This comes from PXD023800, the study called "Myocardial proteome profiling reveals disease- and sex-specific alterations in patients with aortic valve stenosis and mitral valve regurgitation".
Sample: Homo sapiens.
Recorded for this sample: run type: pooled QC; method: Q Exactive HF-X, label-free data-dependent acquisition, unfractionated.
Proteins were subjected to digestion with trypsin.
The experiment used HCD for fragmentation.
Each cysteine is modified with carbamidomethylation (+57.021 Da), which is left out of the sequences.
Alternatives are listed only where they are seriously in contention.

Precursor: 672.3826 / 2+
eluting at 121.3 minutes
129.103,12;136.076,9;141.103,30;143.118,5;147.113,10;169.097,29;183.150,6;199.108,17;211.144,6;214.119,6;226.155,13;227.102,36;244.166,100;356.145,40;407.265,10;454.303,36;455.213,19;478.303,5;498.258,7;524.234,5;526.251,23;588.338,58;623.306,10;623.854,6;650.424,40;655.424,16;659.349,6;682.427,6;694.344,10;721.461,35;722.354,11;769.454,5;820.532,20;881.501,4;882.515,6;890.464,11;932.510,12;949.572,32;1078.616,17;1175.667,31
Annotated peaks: y1 +K 147.113 | y2 +P 244.166 | y4 +PI 454.303 | y6 +PV 650.424 | y7 +A 721.461 | y8 +V 820.532 | y9 +E 949.572 | y10 +E 1078.616 | y11 +P 1175.667 | y11^2 588.338 | y12^2 +A 623.854 | b2 +PA 169.097 | b5 +PEE 524.234 | b6 +V 623.306 | b7 +A 694.344 | b9 +PV 890.464 | y1-18 129.103 | y2-18 226.155 | a2 141.103 | int(PI-28) 183.150 | int(PE-28) 199.108 | int(PI) 211.144 | int(PE) 227.102 | int(PEE) 356.145 | int(PVPI) 407.265 | int(PEEV) 455.213 | int(PEEVA) 526.251
Assignment: PAPEEVAPVPIPK
Confidence: 0.99
Modifications: none; Calculated mass: 1342.7497 Da; Bonds covered: 10 of 12; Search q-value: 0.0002; Protein: Titin (TTN, Q8WZ42); Position in protein: 10222-10234; Taxon: Homo sapiens; Measured neutral mass: 1342.751 Da; Residues the ladder does not order: P8-V9, P10-I11